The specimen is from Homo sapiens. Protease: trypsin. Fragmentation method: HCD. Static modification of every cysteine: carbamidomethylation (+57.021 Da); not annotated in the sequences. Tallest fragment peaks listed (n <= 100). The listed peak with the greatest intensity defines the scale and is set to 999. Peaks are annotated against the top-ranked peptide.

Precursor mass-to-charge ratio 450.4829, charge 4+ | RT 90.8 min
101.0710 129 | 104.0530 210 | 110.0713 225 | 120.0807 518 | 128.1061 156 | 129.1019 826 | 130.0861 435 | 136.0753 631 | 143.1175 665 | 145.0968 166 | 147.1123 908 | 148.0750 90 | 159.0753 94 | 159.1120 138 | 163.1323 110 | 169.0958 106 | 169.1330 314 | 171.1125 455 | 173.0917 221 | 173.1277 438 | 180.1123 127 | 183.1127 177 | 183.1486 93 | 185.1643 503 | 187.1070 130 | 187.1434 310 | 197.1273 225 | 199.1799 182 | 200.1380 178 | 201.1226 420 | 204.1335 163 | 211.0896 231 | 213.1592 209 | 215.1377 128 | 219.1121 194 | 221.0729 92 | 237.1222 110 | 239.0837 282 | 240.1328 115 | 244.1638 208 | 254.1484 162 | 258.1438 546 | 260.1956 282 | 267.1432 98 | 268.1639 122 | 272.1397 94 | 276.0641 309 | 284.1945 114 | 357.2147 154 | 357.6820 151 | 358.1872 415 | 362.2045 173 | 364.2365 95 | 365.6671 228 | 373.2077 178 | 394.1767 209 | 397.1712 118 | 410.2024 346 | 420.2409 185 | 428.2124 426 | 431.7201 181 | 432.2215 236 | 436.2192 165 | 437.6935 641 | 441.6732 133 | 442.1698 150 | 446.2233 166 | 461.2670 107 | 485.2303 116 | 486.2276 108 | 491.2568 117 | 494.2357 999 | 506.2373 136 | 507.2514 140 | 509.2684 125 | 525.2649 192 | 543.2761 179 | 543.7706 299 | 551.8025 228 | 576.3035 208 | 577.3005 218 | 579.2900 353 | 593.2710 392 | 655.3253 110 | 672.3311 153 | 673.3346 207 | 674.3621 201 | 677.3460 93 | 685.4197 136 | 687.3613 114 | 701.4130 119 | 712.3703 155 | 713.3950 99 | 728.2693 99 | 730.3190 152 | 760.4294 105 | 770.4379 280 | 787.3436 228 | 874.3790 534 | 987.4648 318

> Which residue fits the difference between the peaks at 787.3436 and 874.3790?
Taking the difference yields 87.0354, in agreement with serine (S), residue mass 87.0320.

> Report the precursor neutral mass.
(m/z − 1.00728) × 4 = 1797.902 Da.

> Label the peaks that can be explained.
y1 at 147.1123, y4 at 506.2373, y5 at 593.2710, y6++ at 365.6671, y7 at 787.3436, y7++ at 394.1767, y8 at 874.3790, y8++ at 437.6935, y9 at 987.4648, y9++ at 494.2357, y10++ at 543.7706, y11++ at 579.2900, y13++ at 677.3460, b2 at 201.1226, b5 at 446.2233, b6 at 543.2761, y1-H2O at 129.1019, y1-NH3 at 130.0861, y2-NH3 at 258.1438, y9-H2O++ at 485.2303, b2-H2O at 183.1127, b3-H2O at 254.1484, b5-H2O at 428.2124, b6-H2O at 525.2649, a2 at 173.1277, a3 at 244.1638, int. PVA at 268.1639, int. AVL at 284.1945, int. VLSG at 357.2147, imm Q at 101.0710, imm H at 110.0713

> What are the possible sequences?
VTASSPVAVLSGHSCAQK
P(correct): 99%

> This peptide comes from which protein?
IgGFc-binding protein (FCGBP, Q9Y6R7), residues 214 to 231.

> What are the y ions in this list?
y1, y4, y5, y6, y7, y8, y9, y10, y11 and y13.

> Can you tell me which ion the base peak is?
The annotation at m/z 494.2357 is y9++, which stands for the last 9 residues (LSGHSCAQK), charge 2+.